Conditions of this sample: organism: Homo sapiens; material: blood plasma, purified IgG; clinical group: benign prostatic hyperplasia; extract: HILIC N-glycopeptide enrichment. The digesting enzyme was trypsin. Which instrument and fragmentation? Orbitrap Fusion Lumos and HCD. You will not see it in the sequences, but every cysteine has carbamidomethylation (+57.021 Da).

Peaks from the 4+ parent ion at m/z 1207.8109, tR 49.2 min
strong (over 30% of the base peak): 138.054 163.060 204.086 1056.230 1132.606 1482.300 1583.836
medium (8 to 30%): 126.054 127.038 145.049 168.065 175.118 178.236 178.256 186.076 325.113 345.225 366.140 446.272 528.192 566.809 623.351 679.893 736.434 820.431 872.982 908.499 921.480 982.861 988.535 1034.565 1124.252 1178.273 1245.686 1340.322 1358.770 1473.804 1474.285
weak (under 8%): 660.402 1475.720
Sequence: LSLHRPALEDLLLGSEAN[+1864.6342]LTCTLTGLR
Reliability: 90%
Modified residues: an N-glycan of composition HexNAc2Hex9 on N18 | Chemical formula: C198H335N39O96S | Error: -2.2 ppm | Explained intensity: 76% | Bonds covered: 13 of 26 | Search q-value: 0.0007 | Order not shown by the fragments: L1-D10, G14-E16, T22-L23, G25-L26
Annotated peaks:
- HexNAc fragment oxonium, 138.054
- HexNAc-2H2O oxonium, 168.065
- y1+, 175.118
- HexNAc-H2O oxonium, 186.076
- HexNAc oxonium, 204.086
- y3+, 345.225
- HexHexNAc oxonium, 366.140
- y4+, 446.272
- Hex2HexNAc oxonium, 528.192
- b10++, 566.809
- b11++, 623.351
- y6+, 660.402
- b12++, 679.893
- b13++, 736.434
- y7+, 820.431
- b16++, 872.982
- b17++, 908.499
- y8+, 921.480
- Y0+++, 988.535
- y9+, 1034.565
- Y1+++, 1056.230
- b10+, 1132.606
- b11+, 1245.686
- b12+, 1358.770
- y14-NH3+, 1475.720
- Y0++, 1482.300
- Y1++, 1583.836